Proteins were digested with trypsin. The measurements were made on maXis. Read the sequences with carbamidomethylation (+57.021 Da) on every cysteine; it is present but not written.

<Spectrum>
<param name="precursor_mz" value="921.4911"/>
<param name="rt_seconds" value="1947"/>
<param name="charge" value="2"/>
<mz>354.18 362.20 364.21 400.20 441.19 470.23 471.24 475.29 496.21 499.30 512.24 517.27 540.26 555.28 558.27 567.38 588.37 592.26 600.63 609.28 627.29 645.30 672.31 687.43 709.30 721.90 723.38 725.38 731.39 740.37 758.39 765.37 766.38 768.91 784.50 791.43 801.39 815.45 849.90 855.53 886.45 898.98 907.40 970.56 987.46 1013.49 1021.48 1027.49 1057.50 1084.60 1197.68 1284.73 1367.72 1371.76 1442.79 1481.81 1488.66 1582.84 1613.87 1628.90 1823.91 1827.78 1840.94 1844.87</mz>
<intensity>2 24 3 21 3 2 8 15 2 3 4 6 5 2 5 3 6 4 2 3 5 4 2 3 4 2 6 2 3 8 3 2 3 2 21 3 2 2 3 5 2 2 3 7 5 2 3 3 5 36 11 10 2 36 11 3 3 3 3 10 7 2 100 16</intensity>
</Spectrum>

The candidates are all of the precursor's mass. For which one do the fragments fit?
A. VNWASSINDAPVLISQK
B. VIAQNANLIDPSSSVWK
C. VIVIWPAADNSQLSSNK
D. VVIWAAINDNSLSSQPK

VNWASSINDAPVLISQK, candidate A.

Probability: 0.99
Interpreted peaks: {"y3": 362.20, "b3": 400.20, "b4": 471.24, "y4": 475.29, "b5-H2O": 540.26, "b5": 558.27, "y5": 588.37, "b6-H2O": 627.29, "b6": 645.30, "y6": 687.43, "y14²⁺": 721.90, "b7-H2O": 740.37, "b7": 758.39, "y7": 784.50, "y8": 855.53, "y9": 970.56, "b9": 987.46, "y10": 1084.60, "y11": 1197.68, "y12": 1284.73, "b13": 1367.72, "y13": 1371.76, "y14": 1442.79, "y15": 1628.90}